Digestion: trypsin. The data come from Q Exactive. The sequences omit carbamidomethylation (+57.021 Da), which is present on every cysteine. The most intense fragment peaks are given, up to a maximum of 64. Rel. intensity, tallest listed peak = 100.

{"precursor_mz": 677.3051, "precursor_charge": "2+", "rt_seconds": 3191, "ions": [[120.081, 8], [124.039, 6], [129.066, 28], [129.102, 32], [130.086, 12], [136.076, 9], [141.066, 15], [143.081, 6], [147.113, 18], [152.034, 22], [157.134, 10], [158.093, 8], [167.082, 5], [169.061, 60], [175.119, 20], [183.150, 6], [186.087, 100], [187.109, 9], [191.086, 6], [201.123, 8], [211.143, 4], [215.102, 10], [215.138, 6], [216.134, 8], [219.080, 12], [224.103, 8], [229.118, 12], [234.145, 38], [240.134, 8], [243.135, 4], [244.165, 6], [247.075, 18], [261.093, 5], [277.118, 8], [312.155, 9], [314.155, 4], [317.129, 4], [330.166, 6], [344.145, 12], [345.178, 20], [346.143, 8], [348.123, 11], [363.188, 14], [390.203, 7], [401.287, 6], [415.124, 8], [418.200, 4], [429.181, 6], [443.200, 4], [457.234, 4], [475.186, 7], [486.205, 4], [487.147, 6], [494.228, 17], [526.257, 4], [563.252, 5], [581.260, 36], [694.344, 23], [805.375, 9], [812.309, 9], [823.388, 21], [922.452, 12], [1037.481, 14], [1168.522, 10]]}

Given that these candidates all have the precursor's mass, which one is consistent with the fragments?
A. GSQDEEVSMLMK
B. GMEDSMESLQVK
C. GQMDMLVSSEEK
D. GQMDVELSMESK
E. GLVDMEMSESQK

D, peptide GQMDVELSMESK. Matched b and y ions stand at 1 for A, 1 for B, 6 for C, 12 for D and 1 for E.

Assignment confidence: secure, 99%
Peak assignments: 186.087 is b2+; 169.061 is b2-NH3+; 234.145 is y2+; 581.260 is y5+; 129.102 is y1-H2O+; 694.344 is y6+; 823.388 is y7+; 345.178 is y3-H2O+; 247.075 is MD internal; 147.113 is y1+; 494.228 is y4+; 1037.481 is y9+; 363.188 is y3+; 344.145 is DVE internal; 219.080 is SM internal; 922.452 is y8+; 229.118 is VE internal; 130.086 is y1-NH3+; 348.123 is SME internal; 1168.522 is y10+; 215.102 is DV internal; 187.109 is DV-CO internal; 805.375 is y7-H2O+; 312.155 is ELS-H2O internal; 346.143 is MDV internal; 415.124 is b4-NH3+; 158.093 is a2+; 201.123 is LS internal; 216.134 is y2-H2O+; 475.186 is MDVE internal; 191.086 is SM-CO internal; 215.138 is EL-CO internal; 330.166 is ELS internal; 261.093 is ME internal; 563.252 is y5-H2O+; 317.129 is b3+; 243.135 is EL internal